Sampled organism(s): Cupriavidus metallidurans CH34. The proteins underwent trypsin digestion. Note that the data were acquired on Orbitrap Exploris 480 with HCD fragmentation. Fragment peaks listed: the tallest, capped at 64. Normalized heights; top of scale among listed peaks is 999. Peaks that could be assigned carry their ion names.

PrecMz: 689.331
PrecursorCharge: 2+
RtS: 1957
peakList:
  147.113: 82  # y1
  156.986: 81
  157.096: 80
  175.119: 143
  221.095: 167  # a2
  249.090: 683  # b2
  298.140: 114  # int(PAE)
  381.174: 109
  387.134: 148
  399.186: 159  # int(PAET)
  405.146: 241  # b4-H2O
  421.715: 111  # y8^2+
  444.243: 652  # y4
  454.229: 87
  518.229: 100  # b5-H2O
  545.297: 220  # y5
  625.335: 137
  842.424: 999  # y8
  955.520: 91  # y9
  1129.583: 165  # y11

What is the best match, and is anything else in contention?
M[Oxidation]TSSIPAETPAEK 0.99

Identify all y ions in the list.
y1, y4, y5, y8, y9 and y11.

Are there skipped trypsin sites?
No.